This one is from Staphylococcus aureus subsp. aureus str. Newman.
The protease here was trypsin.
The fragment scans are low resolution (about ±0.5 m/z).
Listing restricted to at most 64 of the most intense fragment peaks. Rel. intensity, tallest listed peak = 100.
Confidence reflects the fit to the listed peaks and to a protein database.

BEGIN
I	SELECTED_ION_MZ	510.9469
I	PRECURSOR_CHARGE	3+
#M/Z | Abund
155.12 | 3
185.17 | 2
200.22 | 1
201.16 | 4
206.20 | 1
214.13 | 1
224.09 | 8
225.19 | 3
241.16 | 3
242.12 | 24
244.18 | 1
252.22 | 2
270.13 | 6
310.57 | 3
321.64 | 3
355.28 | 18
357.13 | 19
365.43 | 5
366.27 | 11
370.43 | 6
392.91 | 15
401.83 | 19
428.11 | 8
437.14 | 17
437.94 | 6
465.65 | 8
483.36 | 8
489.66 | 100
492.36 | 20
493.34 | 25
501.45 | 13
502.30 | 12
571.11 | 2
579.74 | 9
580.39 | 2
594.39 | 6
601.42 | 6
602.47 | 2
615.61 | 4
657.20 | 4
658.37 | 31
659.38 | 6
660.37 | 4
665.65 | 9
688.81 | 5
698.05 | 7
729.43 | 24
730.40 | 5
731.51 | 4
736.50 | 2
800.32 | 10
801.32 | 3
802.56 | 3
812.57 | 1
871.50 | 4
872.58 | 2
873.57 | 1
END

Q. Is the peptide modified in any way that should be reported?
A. Yes. Reportable: a heavy SILAC label on K1, a heavy SILAC label on R2, oxidation on M13 and a heavy SILAC label on K14.

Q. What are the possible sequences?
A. K[Label:13C(6)15N(2)]R[Label:13C(6)15N(4)]QTQAAAGVEAM[Oxidation]K[Label:13C(6)15N(2)]
Certainty: 99%

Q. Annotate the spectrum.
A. 155.12 is y1, 355.28 is y3-H2O, 365.43 is y7 2+, 366.27 is b6 2+, 392.91 is b7-H2O 2+, 401.83 is b7 2+, 437.14 is b8 2+, 579.74 is b11 2+, 601.42 is y5, 602.47 is y5 13C, 658.37 is y6, 659.38 is y6 13C, 698.05 is y13 2+, 729.43 is y7, 730.40 is y7 13C, 800.32 is y8, 801.32 is y8 13C, 802.56 is b7, 871.50 is y9, 872.58 is y9 13C

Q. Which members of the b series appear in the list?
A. b6, b7, b8 and b11.